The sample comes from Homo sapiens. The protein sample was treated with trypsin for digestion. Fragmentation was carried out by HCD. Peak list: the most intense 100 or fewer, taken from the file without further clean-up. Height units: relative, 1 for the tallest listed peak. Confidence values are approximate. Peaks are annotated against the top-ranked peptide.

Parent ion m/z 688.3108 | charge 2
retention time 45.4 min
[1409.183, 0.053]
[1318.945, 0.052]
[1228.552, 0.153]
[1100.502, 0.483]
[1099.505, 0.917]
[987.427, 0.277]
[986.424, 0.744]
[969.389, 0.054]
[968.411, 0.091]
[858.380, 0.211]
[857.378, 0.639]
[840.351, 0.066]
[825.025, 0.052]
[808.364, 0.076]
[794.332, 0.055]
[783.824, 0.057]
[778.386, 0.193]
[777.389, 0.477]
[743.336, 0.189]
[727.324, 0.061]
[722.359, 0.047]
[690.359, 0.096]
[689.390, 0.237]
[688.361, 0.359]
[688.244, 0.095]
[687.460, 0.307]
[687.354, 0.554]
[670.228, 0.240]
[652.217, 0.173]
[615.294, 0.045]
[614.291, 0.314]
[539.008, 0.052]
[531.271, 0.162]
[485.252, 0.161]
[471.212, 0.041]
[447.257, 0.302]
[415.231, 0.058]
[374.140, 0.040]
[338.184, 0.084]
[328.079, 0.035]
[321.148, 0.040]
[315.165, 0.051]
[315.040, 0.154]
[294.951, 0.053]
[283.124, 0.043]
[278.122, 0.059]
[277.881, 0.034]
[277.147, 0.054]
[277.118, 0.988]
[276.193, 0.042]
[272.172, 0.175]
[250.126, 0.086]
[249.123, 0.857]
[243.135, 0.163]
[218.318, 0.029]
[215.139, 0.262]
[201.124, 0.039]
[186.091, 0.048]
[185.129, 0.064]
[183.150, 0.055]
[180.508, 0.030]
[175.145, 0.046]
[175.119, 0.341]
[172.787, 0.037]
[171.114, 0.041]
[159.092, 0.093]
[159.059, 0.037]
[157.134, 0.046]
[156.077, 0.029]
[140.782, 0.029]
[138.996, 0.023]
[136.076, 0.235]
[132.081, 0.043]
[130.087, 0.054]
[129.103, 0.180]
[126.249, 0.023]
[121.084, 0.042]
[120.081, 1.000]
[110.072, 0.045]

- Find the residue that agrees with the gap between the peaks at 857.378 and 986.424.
  The gap equals 129.046 and corresponds to glutamate (E), which has a residue mass of 129.043.

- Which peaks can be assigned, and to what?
  175.119 is y1 +R | 338.184 is y2 +Y | 485.252 is y3 +F | 614.291 is y4 +E | 743.336 is y5 +E | 857.378 is y6 +N | 986.424 is y7 +E | 1099.505 is y8 +L | 1228.552 is y9 +E | 277.118 is b2 +FE | 840.351 is y6-NH3 | 968.411 is y7-H2O | 969.389 is y7-NH3 | 249.123 is a2 | 215.139 is int EL-CO | 243.135 is int EL | 120.081 is imm(F) | 136.076 is imm(Y) | 121.084 is imm(F) isotope | 250.126 is a2 isotope | 278.122 is b2 isotope | 615.294 is y4 isotope | 858.380 is y6 isotope | 987.427 is y7 isotope | 1100.502 is y8 isotope

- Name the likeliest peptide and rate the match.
    FELENEEFYR: 99%

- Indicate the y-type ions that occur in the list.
  y1, y2, y3, y4, y5, y6, y7, y8 and y9.

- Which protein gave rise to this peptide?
  Carbohydrate sulfotransferase 12 (CHST12, Q9NRB3), residues 259 to 268.

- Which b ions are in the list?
  b2.

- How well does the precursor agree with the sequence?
  Theory gives m/z 688.3119; the error is then -1.6 ppm.